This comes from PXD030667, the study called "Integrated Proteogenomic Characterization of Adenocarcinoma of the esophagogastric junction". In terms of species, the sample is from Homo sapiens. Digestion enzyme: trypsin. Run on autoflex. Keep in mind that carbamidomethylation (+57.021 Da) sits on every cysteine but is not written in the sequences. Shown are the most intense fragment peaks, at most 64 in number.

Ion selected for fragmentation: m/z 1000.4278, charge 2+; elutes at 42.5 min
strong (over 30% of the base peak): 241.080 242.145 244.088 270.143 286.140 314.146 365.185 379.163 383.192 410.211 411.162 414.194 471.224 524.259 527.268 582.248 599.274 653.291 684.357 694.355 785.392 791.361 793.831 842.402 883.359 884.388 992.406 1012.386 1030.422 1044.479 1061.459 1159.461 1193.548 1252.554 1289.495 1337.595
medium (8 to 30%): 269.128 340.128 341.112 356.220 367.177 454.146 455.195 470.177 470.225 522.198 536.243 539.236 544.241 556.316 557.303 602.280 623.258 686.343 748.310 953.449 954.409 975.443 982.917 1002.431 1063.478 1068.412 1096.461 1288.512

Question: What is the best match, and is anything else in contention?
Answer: DGLQGQLEEM[Oxidation]TELES[Phospho]PK
Match probability: 0.99

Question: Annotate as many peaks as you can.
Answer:
* 411.162 = y3
* 653.291 = y5
* 1030.422 = y8
* 1159.461 = y9
* 1288.512 = y10
* 793.831 = y13^2
* 286.140 = b3
* 414.194 = b4
* 471.224 = b5
* 599.274 = b6
* 522.198 = y4-H2O
* 684.357 = y6-H3PO4
* 785.392 = y7-H3PO4
* 1012.386 = y8-H2O
* 1337.595 = y11-CH4SO
* 582.248 = b6-NH3
* 694.355 = b7-H2O
* 314.146 = int(QGQ)